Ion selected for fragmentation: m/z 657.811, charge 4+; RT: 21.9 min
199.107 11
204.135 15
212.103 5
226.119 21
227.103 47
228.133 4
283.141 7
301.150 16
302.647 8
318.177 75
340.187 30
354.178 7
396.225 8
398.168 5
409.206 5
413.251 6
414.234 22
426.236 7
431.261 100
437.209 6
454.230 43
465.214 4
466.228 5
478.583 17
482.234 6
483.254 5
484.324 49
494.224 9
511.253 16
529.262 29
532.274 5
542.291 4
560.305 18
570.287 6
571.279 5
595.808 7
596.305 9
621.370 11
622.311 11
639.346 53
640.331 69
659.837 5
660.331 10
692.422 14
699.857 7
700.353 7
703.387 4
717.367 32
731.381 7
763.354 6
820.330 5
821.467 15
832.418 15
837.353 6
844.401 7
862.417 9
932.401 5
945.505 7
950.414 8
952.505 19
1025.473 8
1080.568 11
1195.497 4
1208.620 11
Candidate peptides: {"GNSGPEHSAQETPQQQMEAHPVIR": "probable"}
Intensity explained: 32%; Taxon: Echinococcus multilocularis; Residues whose order the peaks leave open: G1-A9, E11-T12, P13-Q14, A19-H20, P21-R24
Ions assigned: [(484.324, "y4"), (692.422, "y6"), (821.467, "y7"), (952.505, "y8"), (318.177, "y8^3"), (1080.568, "y9"), (1208.620, "y10"), (717.367, "y12^2"), (478.583, "y12^3"), (832.418, "y14^2"), (837.353, "b9"), (1195.497, "b12"), (532.274, "y9-NH3^2"), (595.808, "y10-H2O^2"), (596.305, "y10-NH3^2"), (659.837, "y11-H2O^2"), (660.331, "y11-NH3^2"), (820.330, "b9-NH3"), (354.178, "internal-PQQ"), (482.234, "internal-PQQQ")]

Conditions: The biological source of the sample is Echinococcus multilocularis. The study characterises the proteome of in vitro grown Echinococcus multilocularis metacestodes, comparing vesicle tissue, vesicle fluid and conditioned culture medium, plus vesicle fluid from infected mice, and uses targeted proteomics to follow uptake of HA-tagged antigen B subunits. Sample conditions: material: metacestode vesicle tissue; method: nanoLC C18, Q Exactive, data-dependent label-free. Proteolytic enzyme: trypsin. Fragmentation = HCD.